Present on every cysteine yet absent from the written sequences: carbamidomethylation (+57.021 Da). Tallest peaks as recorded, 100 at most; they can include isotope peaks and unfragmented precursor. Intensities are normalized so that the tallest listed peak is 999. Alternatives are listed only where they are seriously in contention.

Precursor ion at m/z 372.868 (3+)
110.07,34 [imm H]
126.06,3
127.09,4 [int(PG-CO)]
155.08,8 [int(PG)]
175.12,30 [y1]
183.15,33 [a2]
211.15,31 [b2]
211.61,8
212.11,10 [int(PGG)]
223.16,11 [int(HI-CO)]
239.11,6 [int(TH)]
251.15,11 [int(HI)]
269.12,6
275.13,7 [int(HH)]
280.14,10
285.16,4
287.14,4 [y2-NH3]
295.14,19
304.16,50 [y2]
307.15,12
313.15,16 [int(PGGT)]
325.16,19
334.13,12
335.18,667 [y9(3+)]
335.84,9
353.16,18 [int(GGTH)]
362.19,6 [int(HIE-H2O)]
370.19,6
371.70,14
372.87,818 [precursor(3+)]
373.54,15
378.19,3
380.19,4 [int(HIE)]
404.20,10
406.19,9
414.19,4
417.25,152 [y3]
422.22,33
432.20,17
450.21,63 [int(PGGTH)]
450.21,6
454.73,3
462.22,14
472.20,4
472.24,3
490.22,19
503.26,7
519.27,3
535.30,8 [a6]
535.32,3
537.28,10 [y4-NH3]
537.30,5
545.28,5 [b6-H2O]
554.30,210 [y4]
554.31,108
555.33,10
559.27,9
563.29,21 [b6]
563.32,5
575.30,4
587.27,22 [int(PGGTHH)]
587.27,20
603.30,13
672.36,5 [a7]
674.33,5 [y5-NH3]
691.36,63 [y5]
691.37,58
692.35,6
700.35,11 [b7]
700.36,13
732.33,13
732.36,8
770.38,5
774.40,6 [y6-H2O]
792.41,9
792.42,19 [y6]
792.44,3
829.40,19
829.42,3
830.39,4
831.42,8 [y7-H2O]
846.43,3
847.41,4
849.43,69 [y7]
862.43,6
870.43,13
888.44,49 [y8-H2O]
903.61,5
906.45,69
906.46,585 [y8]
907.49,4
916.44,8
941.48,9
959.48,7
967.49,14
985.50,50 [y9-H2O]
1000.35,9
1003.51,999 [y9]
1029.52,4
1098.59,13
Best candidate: LPGGTHHIER (near certain)
Bonds covered: 9 of 9 | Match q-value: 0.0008 | Residues the ladder does not order: none

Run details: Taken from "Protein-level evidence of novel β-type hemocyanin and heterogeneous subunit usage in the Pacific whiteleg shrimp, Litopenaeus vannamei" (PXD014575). The sample originates from Penaeus vannamei. Recorded for this sample: material: hemolymph. Proteolysis: trypsin. The instrument was TripleTOF 5600.